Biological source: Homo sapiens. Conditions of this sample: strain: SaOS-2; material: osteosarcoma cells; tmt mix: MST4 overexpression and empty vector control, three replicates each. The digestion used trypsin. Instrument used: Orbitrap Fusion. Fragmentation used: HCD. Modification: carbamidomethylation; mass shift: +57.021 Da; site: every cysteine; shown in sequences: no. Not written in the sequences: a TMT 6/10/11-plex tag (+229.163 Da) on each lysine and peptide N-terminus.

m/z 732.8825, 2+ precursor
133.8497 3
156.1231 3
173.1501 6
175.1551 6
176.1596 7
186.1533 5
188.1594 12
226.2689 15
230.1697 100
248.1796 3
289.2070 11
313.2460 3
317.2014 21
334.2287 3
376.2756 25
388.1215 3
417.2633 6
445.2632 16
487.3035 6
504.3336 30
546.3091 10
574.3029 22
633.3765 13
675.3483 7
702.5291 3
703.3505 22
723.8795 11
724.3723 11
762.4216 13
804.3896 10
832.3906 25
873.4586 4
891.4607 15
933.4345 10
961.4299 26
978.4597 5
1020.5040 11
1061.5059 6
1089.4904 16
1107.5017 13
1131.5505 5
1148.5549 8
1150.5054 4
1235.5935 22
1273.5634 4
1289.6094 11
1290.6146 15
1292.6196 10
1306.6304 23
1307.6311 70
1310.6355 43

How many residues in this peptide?
The peptide has 8 residues.

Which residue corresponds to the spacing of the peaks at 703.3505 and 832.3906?
With a residue mass of 129.0426, glutamate (E) matches the gap of 129.0401.

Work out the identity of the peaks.
376.2756: y1 +K
504.3336: y2 +Q
633.3765: y3 +E
762.4216: y4 +E
891.4607: y5 +E
1020.5040: y6 +E
1148.5549: y7 +Q
317.2014: b1 +S
445.2632: b2 +Q
574.3029: b3 +E
703.3505: b4 +E
832.3906: b5 +E
961.4299: b6 +E
1089.4904: b7 +Q
487.3035: y2-NH3
873.4586: y5-H2O
289.2070: a1
417.2633: a2
546.3091: a3
675.3483: a4
804.3896: a5
933.4345: a6
723.8795: p-H2O^2
724.3723: p-NH3^2
230.1697: cleaved tag

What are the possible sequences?
1) SQEEEEQK (very high)

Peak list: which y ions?
y1, y2, y3, y4, y5, y6 and y7.

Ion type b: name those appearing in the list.
b1, b2, b3, b4, b5, b6 and b7.

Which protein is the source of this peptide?
Chromodomain-helicase-DNA-binding protein 2 (CHD2, O14647), residues 1560 to 1567.